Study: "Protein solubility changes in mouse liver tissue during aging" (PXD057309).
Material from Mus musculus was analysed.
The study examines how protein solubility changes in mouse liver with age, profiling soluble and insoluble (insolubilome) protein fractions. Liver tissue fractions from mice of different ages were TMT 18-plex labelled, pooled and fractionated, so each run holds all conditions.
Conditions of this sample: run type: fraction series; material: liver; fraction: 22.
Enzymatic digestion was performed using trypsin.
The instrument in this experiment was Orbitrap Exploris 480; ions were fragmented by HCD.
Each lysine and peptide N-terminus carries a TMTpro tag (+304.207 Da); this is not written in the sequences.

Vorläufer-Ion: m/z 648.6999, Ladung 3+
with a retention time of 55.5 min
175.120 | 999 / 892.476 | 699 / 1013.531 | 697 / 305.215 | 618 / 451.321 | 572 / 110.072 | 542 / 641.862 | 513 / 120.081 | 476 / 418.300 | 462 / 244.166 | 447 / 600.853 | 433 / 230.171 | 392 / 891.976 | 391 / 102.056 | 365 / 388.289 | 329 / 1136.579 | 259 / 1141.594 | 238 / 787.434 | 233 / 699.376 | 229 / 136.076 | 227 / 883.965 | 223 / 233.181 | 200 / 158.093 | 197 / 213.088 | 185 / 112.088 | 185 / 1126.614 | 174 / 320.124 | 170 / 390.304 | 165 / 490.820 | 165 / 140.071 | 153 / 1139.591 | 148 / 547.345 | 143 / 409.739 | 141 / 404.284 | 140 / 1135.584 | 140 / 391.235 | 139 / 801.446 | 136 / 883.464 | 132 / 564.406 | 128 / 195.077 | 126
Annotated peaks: {"175.120": "y1 +R", "787.434": "y6", "1013.531": "y8 +PE", "1126.614": "y9 +I", "641.862": "y10²⁺ +R", "699.376": "y11²⁺ +D", "418.300": "b1 +I", "547.345": "b2 +E", "409.739": "b4²⁺ +DR", "158.093": "y1-NH3", "801.446": "b4-NH3", "390.304": "a1", "102.056": "Imm-E", "112.088": "Imm-R-NH3", "305.215": "whole tag"}
Best hit: IEDRIPELEQLER (high)
Modified residues: only the fixed ones | Theoretical neutral mass: 1943.0648 Da | Explained intensity: 43% | Protein: U3 small nucleolar RNA-associated protein 6 homolog (Utp6, Q8VCY6) | Residues: 9-21 | Protein's organism: Mus musculus | Precursor neutral mass: 1943.078 Da | Order not shown by the fragments: P6-E7, L8-E12